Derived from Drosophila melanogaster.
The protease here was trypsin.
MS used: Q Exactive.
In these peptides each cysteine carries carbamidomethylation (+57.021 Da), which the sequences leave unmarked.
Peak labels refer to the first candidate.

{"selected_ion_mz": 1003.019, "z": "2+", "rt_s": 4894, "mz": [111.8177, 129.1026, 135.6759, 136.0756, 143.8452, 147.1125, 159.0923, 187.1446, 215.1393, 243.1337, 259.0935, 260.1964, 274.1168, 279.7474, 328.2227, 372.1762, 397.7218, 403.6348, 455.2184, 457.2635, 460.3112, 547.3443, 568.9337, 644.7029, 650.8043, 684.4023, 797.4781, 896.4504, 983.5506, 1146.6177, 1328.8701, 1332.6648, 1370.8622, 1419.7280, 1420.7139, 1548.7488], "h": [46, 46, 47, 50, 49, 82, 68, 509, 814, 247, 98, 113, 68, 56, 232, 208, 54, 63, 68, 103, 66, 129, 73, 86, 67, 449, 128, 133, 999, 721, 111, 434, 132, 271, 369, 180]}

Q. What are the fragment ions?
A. y1 = 147.1125, y2 = 260.1964, y4 = 460.3112, y5 = 547.3443, y6 = 684.4023, y7 = 797.4781, y9 = 983.5506, y10 = 1146.6177, y12 = 1419.7280, y13 = 1548.7488, b2 = 215.1393, b3 = 328.2227, b4 = 457.2635, y1-H2O = 129.1026, a2 = 187.1446, int. LE = 243.1337, int. EE = 259.0935, int. SW = 274.1168, int. LEE = 372.1762, imm(Y) = 136.0756, imm(W) = 159.0923

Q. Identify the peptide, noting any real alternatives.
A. TLLEESWYGEIHSSLLK
Estimated confidence: 0.99
Other candidates: none close

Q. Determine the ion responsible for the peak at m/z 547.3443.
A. The m/z 547.3443 peak is y5, meaning the last 5 residues (SSLLK), charge 1+.

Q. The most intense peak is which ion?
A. That peak, m/z 983.5506, is y9: the last 9 residues (GEIHSSLLK), charge 1+.